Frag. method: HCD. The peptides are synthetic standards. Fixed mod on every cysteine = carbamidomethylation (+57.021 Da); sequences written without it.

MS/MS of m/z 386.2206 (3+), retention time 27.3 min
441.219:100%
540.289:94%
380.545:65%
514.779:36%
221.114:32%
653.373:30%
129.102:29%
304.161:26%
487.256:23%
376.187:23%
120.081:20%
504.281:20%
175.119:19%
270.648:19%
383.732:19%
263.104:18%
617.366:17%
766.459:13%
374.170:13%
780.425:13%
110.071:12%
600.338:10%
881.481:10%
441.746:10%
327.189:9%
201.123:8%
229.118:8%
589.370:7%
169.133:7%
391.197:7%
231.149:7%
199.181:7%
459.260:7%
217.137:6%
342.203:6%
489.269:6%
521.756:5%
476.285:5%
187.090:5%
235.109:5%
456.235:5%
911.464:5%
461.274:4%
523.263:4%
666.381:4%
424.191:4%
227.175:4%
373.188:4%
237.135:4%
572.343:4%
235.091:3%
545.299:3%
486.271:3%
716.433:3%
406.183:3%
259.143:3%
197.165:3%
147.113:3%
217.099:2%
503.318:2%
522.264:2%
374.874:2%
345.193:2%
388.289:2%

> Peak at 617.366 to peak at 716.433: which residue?
The match is valine (V): gap 99.067, residue mass 99.068.

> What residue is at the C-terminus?
The residue is arginine (R).

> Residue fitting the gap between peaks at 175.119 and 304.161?
The gap amounts to 129.042; the matching residue is glutamate (E) at residue mass 129.043.

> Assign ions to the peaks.
  110.071 H immonium
  120.081 F immonium
  175.119 y1
  199.181 internal LI-CO
  201.123 internal DL-CO
  221.114 y3++
  227.175 internal LI
  229.118 internal DL
  235.109 internal FD-CO
  237.135 internal VH
  259.143 b2-NH3
  263.104 internal FD
  270.648 y4++
  304.161 y2
  327.189 y5++
  342.203 internal DLI
  373.188 b3-H2O
  374.170 b3-NH3
  376.187 internal FDL
  380.545 parent-NH3+++
  383.732 y6++
  391.197 b3
  424.191 y3-NH3
  441.219 y3
  476.285 a4
  486.271 b4-H2O
  487.256 b4-NH3
  489.269 internal FDLI
  504.281 b4
  514.779 y8++
  523.263 y4-NH3
  540.289 y4
  589.370 a5
  600.338 b5-NH3
  617.366 b5
  653.373 y5
  716.433 b6
  766.459 y6
  881.481 y7

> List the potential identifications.
KFDLIVHER
Estimated confidence: near certain, 99%

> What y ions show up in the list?
y1, y2, y3, y4, y5, y6, y7 and y8.

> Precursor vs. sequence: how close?
From the calculated m/z, 386.2206, an error of -0.1 ppm follows.

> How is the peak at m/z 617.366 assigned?
You are looking at b5 at m/z 617.366, which corresponds to the first 5 residues (KFDLI), charge 1+.

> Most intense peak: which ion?
m/z 441.219 is y3: the last 3 residues (HER), charge 1+.